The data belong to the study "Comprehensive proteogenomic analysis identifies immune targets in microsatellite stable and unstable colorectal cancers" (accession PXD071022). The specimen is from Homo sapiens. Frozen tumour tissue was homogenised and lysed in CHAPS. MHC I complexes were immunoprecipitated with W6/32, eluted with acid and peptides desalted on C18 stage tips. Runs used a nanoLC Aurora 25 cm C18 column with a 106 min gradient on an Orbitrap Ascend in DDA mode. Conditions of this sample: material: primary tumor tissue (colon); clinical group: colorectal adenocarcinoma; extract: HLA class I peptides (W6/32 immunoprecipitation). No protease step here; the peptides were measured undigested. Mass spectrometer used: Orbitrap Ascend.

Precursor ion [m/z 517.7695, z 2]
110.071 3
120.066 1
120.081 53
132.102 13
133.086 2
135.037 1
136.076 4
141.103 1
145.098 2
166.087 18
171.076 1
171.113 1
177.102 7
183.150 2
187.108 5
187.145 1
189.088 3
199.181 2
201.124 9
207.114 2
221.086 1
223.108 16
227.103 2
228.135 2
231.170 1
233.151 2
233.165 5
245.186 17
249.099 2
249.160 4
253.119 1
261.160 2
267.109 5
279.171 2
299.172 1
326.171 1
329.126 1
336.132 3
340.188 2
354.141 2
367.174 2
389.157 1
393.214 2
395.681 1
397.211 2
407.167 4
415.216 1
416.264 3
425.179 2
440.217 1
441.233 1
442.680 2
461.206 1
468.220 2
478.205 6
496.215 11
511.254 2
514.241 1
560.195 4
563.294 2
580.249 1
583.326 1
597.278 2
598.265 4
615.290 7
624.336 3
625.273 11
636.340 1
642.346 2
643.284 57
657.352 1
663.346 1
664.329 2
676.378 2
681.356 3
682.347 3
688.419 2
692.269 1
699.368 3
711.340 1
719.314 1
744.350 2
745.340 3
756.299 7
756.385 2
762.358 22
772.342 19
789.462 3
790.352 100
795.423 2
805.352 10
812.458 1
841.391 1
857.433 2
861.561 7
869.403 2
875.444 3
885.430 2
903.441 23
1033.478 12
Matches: {"EHSAAFFLL": "99%"}
Elemental formula: C50H71N11O13; Calculated monoisotopic mass: 1033.5233 Da; Share of listed intensity explained: 64%; Bond coverage: 7 of 8; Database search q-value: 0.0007; Protein: DmX-like protein 1 (DMXL1, Q9Y485); Location: 1695-1703; Measured neutral mass: 1033.524 Da
Assigned peaks:
immonium H 110.071
immonium F 120.081
y_1 132.102
internal-FL-CO 233.165
y_2 245.186
b_2-H2O 249.099
internal-FL 261.160
b_2 267.109
b_3-H2O 336.132
b_3 354.141
internal-HSAA 367.174
b_7++ 395.681
b_4-H2O 407.167
b_4 425.179
a_5 468.220
b_5-H2O 478.205
b_5 496.215
a_6 615.290
b_6-H2O 625.273
b_6 643.284
a_7 762.358
b_7-H2O 772.342
b_7 790.352
a_8 875.444
b_8-H2O 885.430
b_8 903.441